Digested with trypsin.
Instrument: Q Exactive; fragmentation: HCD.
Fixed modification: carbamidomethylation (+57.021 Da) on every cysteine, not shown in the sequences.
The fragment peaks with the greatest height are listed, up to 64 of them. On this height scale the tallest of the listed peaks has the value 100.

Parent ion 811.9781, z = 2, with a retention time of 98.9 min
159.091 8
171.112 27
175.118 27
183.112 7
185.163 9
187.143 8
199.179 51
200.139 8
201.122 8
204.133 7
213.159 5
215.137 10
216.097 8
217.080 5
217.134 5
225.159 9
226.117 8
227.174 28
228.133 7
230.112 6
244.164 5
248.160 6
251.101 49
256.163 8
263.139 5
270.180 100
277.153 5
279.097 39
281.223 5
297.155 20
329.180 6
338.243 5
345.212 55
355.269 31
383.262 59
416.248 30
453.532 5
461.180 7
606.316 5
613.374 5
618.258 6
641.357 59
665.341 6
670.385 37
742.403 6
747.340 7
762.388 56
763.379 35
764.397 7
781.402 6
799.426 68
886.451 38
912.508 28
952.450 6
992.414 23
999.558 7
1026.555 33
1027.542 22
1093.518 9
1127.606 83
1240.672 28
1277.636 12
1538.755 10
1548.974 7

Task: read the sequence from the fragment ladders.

At charge 2+, a precursor m/z of 811.9781 gives a neutral mass of 1621.942 Da.

With water plus a proton (19.018) as the starting point, the y ladder from the C-terminus reads:
y2 248.160: +229.142 = a gap that could be K + T
y3 345.212: +97.052 = P
y4 416.248: +71.036 = A
y6 641.357: +225.109 = a gap that could be P + Q
y7 742.403: +101.046 = T
y8 799.426: +57.023 = G
y9 912.508: +113.082 = L/I
y10 1026.555: +114.047 = N
y11 1127.606: +101.051 = T
y12 1240.672: +113.066 = L/I
From the last y ion up to MH+: 382.28 = a gap of unknown composition

b series read N-terminus first; origin at a proton (1.007):
b2 171.112: +170.105 = a gap that could be A + V, or G + L/I
b3 270.180: +99.068 = V
b4 383.262: +113.082 = L/I

So far the sequence reads [gap 170.105]VLLTNLGT[gap 225.109]AP[gap 229.142], with masses in place of the unread parts. Mass does not tell L from I, so L stands for either.

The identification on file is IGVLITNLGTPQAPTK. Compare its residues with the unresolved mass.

170.105 = IG (calculated 170.106)
225.109 = PQ (calculated 225.111)
229.142 = TK (calculated 229.143)
Whole peptide: calculated 1621.940 Da, measured 1621.942.

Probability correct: 0.99
Fragment annotation: 270.18 [b3] | 1127.61 [y11] | 799.43 [y8] | 641.36 [y6] | 383.26 [b4] | 345.21 [y3] | 199.18 [int(LI-CO)] | 1026.56 [y10] | 355.27 [a4] | 416.25 [y4] | 1240.67 [y12] | 227.17 [int(LI)] | 912.51 [y9] | 171.11 [b2] | 297.16 [int(PQA)] | 215.14 [int(IT)] | 185.16 [int(VL-CO)] | 200.14 [int(NL-CO)] | 226.12 [int(PQ)] | 216.10 [int(TN)] | 187.14 [int(IT-CO)] | 228.13 [int(NL)] | 248.16 [y2] | 742.40 [y7] | 329.18 [int(ITN)] | 213.16 [int(VL)]